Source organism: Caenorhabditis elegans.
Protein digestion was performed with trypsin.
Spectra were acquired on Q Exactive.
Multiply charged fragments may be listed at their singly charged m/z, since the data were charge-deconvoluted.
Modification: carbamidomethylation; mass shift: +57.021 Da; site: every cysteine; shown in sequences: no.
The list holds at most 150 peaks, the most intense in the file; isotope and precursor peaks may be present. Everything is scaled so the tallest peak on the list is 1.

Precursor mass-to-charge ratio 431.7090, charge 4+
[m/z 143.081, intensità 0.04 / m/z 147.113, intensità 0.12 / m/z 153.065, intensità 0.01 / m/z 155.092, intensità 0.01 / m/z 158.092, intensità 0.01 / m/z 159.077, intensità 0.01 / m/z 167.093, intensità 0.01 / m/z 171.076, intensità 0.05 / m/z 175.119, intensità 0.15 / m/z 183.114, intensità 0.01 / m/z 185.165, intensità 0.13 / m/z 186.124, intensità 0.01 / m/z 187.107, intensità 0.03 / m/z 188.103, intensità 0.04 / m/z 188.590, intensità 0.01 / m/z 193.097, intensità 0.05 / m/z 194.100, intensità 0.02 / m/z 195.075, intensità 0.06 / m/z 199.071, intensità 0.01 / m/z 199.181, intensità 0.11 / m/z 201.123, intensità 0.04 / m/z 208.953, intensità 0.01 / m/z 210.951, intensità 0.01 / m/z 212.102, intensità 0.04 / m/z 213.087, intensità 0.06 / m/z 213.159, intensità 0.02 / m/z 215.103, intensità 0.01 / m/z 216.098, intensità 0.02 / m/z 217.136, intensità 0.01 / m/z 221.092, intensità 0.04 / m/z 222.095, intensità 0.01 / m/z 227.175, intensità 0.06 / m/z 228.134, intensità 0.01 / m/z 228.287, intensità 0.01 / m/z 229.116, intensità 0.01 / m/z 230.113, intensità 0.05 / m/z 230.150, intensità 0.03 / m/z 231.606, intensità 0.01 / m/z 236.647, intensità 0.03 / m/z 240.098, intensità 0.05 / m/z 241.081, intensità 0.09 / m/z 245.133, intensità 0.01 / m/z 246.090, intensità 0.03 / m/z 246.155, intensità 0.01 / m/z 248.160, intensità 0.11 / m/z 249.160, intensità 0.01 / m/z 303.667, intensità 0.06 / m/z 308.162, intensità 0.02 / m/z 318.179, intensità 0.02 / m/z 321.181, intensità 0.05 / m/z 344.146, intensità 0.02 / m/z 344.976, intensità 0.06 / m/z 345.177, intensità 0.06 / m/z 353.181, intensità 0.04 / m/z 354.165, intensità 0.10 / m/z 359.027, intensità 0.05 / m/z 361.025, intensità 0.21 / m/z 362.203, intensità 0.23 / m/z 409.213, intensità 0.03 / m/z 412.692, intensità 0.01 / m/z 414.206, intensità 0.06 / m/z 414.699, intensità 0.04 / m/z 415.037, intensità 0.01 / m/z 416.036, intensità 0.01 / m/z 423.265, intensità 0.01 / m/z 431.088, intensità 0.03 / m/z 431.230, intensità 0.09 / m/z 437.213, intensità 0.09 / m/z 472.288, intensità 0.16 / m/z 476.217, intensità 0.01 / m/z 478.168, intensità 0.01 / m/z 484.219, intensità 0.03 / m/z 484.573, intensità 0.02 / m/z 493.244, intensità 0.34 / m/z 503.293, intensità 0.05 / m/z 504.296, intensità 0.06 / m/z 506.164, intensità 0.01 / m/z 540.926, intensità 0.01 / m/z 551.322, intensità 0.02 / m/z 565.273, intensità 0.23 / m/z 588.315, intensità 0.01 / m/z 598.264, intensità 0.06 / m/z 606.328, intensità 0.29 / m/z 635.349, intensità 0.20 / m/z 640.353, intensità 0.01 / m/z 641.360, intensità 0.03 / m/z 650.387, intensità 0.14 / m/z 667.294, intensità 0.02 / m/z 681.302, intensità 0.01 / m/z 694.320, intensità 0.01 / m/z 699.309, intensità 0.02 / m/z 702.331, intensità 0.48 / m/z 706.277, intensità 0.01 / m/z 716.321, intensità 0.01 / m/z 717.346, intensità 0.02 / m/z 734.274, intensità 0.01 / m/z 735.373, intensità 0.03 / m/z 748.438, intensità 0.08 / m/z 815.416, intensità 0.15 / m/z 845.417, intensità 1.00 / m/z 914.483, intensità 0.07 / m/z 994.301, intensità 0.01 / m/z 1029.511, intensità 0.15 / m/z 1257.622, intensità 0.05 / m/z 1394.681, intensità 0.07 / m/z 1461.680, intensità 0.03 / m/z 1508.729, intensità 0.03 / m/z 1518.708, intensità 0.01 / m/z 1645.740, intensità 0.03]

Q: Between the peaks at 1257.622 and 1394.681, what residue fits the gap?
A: Gap 137.059: histidine (H), residue mass 137.059.

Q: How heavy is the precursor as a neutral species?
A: 1722.807 Da, the result of (m/z minus 1.00728) times 4.

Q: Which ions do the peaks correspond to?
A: 175.119 = y1 +R, 437.213 = y3 +FD, 565.273 = y4 +Q, 702.331 = y5 +H, 815.416 = y6 +I, 914.483 = y7 +V, 1029.511 = y8 +D, 1257.622 = y10 +DI, 1394.681 = y11 +H, 484.573 = y12 3+ +G, 1508.729 = y13 +G, 216.098 = b2 +NT, 158.092 = y1-NH3, 717.346 = y12-H2O 2+, 199.071 = b2-NH3, 188.103 = a2, 344.146 = internal DID

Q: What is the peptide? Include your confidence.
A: NTGGHDIDVIHQFDR (0.99)

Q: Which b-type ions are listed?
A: b2.

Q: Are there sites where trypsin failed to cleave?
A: There are none.

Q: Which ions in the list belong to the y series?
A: y1, y3, y4, y5, y6, y7, y8, y10, y11, y12 and y13.